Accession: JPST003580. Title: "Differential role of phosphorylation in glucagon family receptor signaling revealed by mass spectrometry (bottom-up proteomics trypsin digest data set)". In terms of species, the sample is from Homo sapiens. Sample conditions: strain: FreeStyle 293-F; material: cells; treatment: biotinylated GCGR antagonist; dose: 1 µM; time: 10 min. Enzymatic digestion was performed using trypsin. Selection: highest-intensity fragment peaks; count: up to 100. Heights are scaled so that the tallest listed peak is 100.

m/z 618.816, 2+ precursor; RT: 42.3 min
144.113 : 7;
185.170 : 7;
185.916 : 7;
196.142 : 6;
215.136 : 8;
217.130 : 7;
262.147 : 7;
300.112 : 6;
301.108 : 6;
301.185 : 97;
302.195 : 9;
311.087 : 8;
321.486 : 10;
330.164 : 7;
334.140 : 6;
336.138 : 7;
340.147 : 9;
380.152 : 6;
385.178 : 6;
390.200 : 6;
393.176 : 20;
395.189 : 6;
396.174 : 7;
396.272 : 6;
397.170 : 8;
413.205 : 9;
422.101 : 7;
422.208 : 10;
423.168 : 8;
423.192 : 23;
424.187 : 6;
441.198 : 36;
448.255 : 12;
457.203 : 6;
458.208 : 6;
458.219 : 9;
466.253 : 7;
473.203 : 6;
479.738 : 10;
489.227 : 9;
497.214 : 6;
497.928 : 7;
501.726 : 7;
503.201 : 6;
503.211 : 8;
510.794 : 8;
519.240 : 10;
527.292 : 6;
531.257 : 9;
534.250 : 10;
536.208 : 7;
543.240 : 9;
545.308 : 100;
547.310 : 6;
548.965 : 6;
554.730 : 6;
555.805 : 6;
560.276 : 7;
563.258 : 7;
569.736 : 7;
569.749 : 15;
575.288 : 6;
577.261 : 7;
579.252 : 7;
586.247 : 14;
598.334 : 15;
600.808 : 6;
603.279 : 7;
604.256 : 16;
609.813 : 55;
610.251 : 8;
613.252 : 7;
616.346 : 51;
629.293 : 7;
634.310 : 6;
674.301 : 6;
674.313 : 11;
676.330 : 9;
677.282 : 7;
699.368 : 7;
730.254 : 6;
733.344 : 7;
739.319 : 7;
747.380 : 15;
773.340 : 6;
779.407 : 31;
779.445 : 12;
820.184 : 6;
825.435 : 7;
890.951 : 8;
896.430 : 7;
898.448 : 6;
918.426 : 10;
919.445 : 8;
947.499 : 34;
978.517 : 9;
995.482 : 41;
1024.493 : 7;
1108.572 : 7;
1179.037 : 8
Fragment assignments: 301.185 (y3) | 330.164 (int. LDT) | 340.147 (b3-NH3) | 390.200 (y7++) | 441.198 (b4-NH3) | 448.255 (y4) | 458.219 (b4) | 545.308 (y5) | 603.279 (b5-H2O) | 604.256 (b5-NH3) | 609.813 (precursor-H2O++) | 616.346 (y6) | 674.313 (b6-H2O) | 779.407 (y7) | 918.426 (b8-H2O) | 995.482 (y9) | 1108.572 (y10)
Peptide matches:
1. QLDTYAPFPGK 0.99
Modifications: none
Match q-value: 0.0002
From protein: Nuclear pore complex protein Nup205 (NUP205, Q92621)
Residues: 829-839
Taxon: Homo sapiens
Observed mass: 1235.617 Da
Residues whose order the peaks leave open: D3-T4, P9-K11